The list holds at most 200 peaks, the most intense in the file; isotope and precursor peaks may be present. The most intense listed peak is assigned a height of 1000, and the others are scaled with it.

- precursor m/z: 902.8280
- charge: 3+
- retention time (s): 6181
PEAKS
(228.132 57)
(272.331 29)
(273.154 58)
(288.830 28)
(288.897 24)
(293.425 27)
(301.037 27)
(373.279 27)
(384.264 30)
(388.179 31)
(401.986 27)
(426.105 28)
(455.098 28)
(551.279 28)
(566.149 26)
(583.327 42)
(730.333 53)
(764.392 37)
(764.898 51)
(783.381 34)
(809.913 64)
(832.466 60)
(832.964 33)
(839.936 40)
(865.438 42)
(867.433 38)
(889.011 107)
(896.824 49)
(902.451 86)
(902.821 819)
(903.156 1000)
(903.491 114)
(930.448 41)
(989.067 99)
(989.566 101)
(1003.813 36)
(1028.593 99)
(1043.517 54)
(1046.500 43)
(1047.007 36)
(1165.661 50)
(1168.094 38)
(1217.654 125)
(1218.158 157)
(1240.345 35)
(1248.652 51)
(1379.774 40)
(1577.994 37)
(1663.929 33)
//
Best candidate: SK(+57.02)DDQVTVIGAGVTLHEALAAAELLK
Match probability: 20%
Close rivals: (+57.02)-SKDDQVTVIGAGVTLHEALAAAELLK 15%
The doubt is over which residue is modified.
Annotated peaks for the leading candidate:
prec^3+ 13C	903.156
prec^3+	902.821
y24^2+ 13C	1218.158
y24^2+	1217.654
prec^3+ 13C2	903.491
y18^2+	889.011
y20^2+ 13C	989.566
y20^2+	989.067
y10	1028.593
a8	902.451
y17^2+	832.466
b2	273.154
int. QV	228.132
b6	730.333
y11	1165.661
prec-18^3+	896.824
y11^2+	583.327
b8	930.448
b16^2+	839.936
y13	1379.774
y17^2+ 13C	832.964
y17	1663.929
b3	388.179
y3	373.279

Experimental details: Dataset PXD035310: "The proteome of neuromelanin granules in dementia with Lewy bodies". Sample species: Homo sapiens. Protein digestion was performed with trypsin. Instrument: Orbitrap Fusion Lumos (fragmentation by HCD).